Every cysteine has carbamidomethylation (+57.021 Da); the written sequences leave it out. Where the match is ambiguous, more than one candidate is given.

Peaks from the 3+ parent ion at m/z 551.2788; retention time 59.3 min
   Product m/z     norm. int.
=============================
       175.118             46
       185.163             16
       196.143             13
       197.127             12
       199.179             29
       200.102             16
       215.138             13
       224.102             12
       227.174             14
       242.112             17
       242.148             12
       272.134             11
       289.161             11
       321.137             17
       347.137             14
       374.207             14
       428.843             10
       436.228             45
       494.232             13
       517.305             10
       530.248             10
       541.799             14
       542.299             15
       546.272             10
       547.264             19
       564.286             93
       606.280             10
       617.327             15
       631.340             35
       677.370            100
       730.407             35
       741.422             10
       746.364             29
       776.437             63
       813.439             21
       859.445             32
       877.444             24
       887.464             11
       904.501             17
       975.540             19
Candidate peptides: {"GTTAAQM(+15.99)AQVLQFNR": "99%"}
PTMs: oxidation on M7
Formula: C69H114N22O23S
Intensity explained: 55%
Bond coverage: 9 of 14
From protein: Serpin B10 (SERPINB10, P48595)
Location: 48-62
Organism: Homo sapiens
Identified fragments: 175.118 y1, 289.161 y2, 436.228 y3, 564.286 y4, 677.370 y5, 776.437 y6, 904.501 y7, 975.540 y8, 530.248 b6, 272.134 y2-17, 546.272 y4-18, 547.264 y4-17, 887.464 y7-17, 242.112 b3-18, 200.102 internal AQ, 242.148 internal LQ, 347.137 internal AQM(+15.99)

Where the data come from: This one is from Homo sapiens. Peptides were produced with trypsin as the protease. Fragmentation = HCD.